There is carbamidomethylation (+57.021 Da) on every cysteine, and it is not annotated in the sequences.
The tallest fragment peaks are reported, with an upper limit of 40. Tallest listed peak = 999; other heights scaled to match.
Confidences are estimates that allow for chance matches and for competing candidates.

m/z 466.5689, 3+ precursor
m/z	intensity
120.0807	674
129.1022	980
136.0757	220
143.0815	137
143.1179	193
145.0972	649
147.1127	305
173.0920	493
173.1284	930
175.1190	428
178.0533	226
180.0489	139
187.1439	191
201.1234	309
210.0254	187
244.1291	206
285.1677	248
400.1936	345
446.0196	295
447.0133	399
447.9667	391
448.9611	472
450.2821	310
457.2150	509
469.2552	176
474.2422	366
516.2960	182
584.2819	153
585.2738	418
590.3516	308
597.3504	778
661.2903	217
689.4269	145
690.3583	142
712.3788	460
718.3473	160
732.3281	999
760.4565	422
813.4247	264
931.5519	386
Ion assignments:
147.1127 → y1
450.2821 → y3
597.3504 → y4
712.3788 → y5
813.4247 → y6
285.1677 → b2
400.1936 → b3
457.2150 → b4
585.2738 → b5
129.1022 → y1-H2O
120.0807 → Imm-F
Leading candidate: RQN(deam)GQTDFFRK
Reliability: secure, 98%
Modifications: deamidation on N3
Formula: C60H92N20O19
Intensity explained: 36%
Backbone bonds with an ion: 8 of 10
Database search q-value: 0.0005
Source protein: Tenascin-R (Tnr, Q05546)
Measured neutral mass: 1396.685 Da
Order not fixed by the main ion series: R1-Q2, F9-R10

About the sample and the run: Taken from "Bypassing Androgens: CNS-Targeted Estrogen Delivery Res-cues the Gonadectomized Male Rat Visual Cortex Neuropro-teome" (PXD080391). The material is from Rattus norvegicus. Proteins were proteolysed with trypsin. Measurements were performed with Orbitrap Exploris 480 as the instrument.